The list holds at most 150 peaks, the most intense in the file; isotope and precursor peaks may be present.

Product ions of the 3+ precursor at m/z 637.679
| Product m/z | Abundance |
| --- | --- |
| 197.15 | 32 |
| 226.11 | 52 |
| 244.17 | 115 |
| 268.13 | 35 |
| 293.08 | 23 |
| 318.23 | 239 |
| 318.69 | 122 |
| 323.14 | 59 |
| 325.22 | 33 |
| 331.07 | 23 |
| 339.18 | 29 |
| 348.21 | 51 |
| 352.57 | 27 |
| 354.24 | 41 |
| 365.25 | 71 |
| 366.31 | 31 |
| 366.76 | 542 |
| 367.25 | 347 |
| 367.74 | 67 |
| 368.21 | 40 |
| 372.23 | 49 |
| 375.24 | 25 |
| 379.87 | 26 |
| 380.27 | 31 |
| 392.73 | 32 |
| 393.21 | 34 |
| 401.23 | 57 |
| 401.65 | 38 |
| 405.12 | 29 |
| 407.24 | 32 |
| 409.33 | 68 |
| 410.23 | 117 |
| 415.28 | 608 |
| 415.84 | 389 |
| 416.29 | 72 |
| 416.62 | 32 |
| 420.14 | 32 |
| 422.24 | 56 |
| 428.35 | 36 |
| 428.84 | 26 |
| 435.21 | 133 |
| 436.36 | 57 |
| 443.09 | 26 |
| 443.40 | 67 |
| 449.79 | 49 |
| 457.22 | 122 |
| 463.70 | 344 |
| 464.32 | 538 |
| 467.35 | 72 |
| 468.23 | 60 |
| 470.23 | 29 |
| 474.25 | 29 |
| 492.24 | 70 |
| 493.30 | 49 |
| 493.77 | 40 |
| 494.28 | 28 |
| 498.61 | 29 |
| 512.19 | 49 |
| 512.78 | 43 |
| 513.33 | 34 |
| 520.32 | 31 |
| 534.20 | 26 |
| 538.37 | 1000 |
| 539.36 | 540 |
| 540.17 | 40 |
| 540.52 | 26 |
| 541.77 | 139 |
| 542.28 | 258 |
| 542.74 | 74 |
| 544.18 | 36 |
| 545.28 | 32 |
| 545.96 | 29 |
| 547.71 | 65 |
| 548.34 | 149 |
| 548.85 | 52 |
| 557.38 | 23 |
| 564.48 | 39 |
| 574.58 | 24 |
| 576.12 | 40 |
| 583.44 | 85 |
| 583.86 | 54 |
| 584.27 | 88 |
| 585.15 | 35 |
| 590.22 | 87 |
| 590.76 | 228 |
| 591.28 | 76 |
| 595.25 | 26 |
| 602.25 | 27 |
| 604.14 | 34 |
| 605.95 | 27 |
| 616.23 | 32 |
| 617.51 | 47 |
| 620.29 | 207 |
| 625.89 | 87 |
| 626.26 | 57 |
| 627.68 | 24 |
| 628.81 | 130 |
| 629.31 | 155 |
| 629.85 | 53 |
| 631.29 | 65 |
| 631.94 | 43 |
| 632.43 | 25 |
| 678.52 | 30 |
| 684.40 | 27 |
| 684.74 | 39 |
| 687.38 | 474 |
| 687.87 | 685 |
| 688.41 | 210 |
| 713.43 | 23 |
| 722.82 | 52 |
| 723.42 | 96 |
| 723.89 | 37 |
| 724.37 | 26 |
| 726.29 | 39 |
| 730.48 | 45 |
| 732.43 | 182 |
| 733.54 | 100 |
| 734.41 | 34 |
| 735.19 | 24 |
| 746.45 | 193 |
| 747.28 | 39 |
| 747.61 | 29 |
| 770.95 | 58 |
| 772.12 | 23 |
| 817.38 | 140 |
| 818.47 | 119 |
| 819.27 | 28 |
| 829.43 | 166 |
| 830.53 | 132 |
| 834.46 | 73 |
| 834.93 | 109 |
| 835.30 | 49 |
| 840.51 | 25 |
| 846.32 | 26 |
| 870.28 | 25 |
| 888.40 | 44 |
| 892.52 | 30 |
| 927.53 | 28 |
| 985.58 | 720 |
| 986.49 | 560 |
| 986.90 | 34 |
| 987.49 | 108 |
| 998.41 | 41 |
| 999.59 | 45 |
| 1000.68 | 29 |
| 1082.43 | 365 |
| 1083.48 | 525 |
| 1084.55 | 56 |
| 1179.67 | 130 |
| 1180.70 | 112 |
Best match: KPVAAAPPPPPAADSTAQPK
Est. probability: 0.98
Mods: none; Molecular formula: C86H139N23O26; Monoisotopic mass: 1910.0262 Da; Bond coverage: 13 of 19; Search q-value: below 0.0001; Order not fixed by the main ion series: K1-V3, S15-A17, P19-K20
Peak assignments:
244.17 → y2+
318.23 → b7++
325.22 → b3+
366.76 → b8++
372.23 → y3+
415.28 → b9++
463.70 → b10++
467.35 → b5+
538.37 → b6+
541.77 → y11++
583.44 → b13++
590.76 → y12++
631.29 → y6+
687.38 → y14++
732.43 → b8+
733.54 → b8+ isotope
746.45 → y7+
747.28 → y7+ isotope
817.38 → y8+
829.43 → b9+
888.40 → y9+
985.58 → y10+
986.49 → y10+ isotope
1082.43 → y11+
1179.67 → y12+
1180.70 → y12+ isotope

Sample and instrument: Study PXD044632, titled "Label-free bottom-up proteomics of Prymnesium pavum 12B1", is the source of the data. Derived from Prymnesium parvum. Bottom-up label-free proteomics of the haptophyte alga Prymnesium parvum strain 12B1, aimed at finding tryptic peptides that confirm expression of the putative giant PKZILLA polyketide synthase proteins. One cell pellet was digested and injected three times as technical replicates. Enzyme used for proteolysis: trypsin. Spectra were acquired by CID fragmentation; the instrument was Orbitrap Fusion. MS2 resolution: low (0.5 m/z tolerance).